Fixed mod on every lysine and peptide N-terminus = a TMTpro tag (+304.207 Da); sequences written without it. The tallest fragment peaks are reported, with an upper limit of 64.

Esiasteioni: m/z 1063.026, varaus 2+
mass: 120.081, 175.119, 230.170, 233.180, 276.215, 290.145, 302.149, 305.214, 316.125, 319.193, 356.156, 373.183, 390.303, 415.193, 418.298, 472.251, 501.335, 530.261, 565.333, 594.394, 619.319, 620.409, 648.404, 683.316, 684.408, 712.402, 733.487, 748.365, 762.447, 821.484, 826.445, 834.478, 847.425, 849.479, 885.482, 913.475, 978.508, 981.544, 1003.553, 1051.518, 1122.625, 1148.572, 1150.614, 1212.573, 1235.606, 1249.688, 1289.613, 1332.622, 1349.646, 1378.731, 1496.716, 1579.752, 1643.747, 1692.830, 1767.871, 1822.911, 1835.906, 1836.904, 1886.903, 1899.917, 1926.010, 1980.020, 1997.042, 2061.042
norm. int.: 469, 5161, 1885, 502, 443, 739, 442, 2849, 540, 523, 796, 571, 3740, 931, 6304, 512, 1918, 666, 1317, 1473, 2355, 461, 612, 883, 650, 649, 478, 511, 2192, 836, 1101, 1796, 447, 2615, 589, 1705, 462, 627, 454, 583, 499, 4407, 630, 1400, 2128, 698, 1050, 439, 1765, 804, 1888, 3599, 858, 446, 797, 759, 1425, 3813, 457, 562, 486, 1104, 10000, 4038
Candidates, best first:
1. LM[Oxidation]FNSPGFVEFVM[Oxidation]DR 99%
Molecular formula: C90[13C]7H146N20[15N]2O27S2; Bond coverage: 8 of 14; Source protein: 26S proteasome non-ATPase regulatory subunit 5 (Psmd5, Q8BJY1); Location: 430-444; Species: Mus musculus; Precursor neutral mass: 2124.037 Da
Fragment ions:
120.081: F immonium
175.119: y1
290.145: y2
302.149: int PGF
305.214: tag ion
356.156: int NSPG
373.183: y3-CH4SO
390.303: a1
418.298: b1
472.251: y4-CH4SO
501.335: b2-CH4SO
530.261: int PGFVE
565.333: b2
619.319: y5-CH4SO
648.404: b3-CH4SO
683.316: y5
684.408: a3
712.402: b3
748.365: y6-CH4SO
762.447: b4-CH4SO
826.445: b4
847.425: y7-CH4SO
849.479: b5-CH4SO
885.482: a5
913.475: b5
1003.553: b7-CH4SO
1051.518: y9-CH4SO
1148.572: y10-CH4SO
1150.614: b8-CH4SO
1212.573: y10
1235.606: y11-CH4SO
1249.688: b9-CH4SO
1349.646: y12-CH4SO
1378.731: b10-CH4SO
1496.716: y13-CH4SO
1643.747: y14-CH4SO
1835.906: b13

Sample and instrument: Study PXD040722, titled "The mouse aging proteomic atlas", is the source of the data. organism=Mus musculus. Recorded for this sample: strain: C57BL/6J; genotype: wild type; mixed in run: ages 6, 15, 24 and 30 months. Enzyme: trypsin. The mass spectrometer was Orbitrap Fusion Lumos.